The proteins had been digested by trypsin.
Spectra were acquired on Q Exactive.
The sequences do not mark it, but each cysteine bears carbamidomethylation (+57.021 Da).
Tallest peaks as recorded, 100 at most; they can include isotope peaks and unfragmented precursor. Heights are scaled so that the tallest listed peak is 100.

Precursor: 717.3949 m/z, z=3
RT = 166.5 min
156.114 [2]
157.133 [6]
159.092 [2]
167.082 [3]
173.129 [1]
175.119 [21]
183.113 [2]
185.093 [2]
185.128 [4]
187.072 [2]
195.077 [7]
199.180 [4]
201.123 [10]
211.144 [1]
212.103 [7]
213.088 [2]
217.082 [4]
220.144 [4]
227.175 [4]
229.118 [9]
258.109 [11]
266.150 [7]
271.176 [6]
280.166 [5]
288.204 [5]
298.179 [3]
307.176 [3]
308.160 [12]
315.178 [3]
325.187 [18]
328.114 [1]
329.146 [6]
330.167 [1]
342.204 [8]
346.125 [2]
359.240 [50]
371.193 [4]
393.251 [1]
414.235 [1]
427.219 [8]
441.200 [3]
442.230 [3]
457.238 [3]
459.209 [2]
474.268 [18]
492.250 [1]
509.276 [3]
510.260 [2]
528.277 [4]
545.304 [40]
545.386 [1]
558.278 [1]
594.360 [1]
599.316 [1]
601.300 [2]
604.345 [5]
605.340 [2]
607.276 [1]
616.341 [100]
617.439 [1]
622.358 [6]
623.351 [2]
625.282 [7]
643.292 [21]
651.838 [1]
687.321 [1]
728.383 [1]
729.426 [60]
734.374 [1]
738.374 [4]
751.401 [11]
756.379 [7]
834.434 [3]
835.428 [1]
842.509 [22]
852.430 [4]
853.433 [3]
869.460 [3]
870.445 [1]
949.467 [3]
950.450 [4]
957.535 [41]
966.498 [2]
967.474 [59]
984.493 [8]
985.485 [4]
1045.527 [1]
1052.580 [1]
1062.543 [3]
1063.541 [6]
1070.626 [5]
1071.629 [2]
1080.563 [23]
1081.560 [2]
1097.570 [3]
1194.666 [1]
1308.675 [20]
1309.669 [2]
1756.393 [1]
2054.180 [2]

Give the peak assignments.
  175.119 y1 +R
  288.204 y2 +I
  359.240 y3 +A
  474.268 y4 +D
  545.304 y5 +A
  616.341 y6 +A
  729.426 y7 +L
  842.509 y8 +L
  957.535 y9 +D
  1070.626 y10 +L
  212.103 b2 +NP
  325.187 b3 +L
  509.276 b5 +PS
  622.358 b6 +I
  751.401 b7 +E
  967.474 b9 +TD
  1080.563 b10 +L
  1308.675 b12 +LD
  271.176 y2-NH3
  457.238 y4-NH3
  528.277 y5-NH3
  599.316 y6-NH3
  195.077 b2-NH3
  307.176 b3-H2O
  308.160 b3-NH3
  492.250 b5-NH3
  604.345 b6-H2O
  734.374 b7-NH3
  834.434 b8-H2O
  949.467 b9-H2O
  950.450 b9-NH3
  1062.543 b10-H2O
  1063.541 b10-NH3
  594.360 a6
  157.133 int(LA-CO)
  167.082 int(PS-H2O)
  173.129 int(SI-CO)
  183.113 int(SI-H2O)
  185.093 int(PS)
  185.128 int(LA)
  187.072 int(AD)
  199.180 int(LL-CO)
  201.123 int(SI)
  211.144 int(PL)
  217.082 int(TD)
  227.175 int(LL)
  229.118 int(DL)
  258.109 int(AAD)
  280.166 int(LPS-H2O)
  298.179 int(LPS)
  328.114 int(ETD-H2O)
  329.146 int(AADA)
  330.167 int(SIE)
  342.204 int(DLL)
  346.125 int(ETD)
  371.193 int(LAAD)
  427.219 int(PSIE)
  459.209 int(IETD)
  643.292 int(PSIETD)
  1071.629 y10 M+1
  1081.560 b10 M+1
  1309.669 b12 M+1

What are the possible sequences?
NPLPSIETDLLDLLAADAIR (0.99)

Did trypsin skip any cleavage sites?
No missed cleavages.

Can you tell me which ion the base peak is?
m/z 616.341 is labelled y6, which refers to the last 6 residues (AADAIR), charge 1+.